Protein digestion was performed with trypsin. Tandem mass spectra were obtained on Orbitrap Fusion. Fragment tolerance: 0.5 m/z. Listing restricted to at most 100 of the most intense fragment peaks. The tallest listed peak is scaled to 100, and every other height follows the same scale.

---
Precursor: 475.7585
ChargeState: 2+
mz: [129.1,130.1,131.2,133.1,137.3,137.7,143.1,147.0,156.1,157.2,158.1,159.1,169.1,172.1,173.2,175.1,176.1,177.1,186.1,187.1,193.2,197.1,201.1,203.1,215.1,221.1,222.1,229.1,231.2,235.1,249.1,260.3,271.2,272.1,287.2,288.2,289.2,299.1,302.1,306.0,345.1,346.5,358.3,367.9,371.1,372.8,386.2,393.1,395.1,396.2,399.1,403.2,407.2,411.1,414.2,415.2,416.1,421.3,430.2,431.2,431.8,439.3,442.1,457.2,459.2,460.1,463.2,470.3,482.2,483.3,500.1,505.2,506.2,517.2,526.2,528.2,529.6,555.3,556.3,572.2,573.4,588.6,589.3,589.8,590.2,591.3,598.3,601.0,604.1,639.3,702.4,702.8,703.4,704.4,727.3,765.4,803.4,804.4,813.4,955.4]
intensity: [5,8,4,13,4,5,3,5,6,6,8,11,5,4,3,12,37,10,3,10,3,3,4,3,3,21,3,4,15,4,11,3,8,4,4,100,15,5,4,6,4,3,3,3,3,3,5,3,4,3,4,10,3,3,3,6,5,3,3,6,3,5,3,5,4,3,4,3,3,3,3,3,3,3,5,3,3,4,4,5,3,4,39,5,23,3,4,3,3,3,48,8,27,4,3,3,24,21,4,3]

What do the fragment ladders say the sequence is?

Precursor m/z 475.7585 at 2+ works out to 949.502 Da neutral mass.

The y ladder begins at 19.018 (water plus a proton) and is read from the C-terminus:
y1 175.1: +156.1 = R
y2 288.2: +113.1 = L/I
y3 403.2: +115.0 = D
y4 589.3: +186.1 = W
y5 702.4: +113.1 = L/I
y6 803.4: +101.0 = T
The whole peptide (MH+) lies 147.1 above the last y ion, matching F

The match is FTIWDLR (calculated mass 949.502 Da). Telling L from I takes more than these masses.

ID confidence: 99%
Fragment matches: 158.1 y(1)-NH3, 159.1 immonium W, 175.1 y(1), 221.1 a(2), 231.2 b(2)-H2O, 249.1 b(2), 271.2 y(2)-NH3, 288.2 y(2), 386.2 y(3)-NH3, 403.2 y(3), 572.2 y(4)-NH3, 589.3 y(4), 702.4 y(5), 803.4 y(6)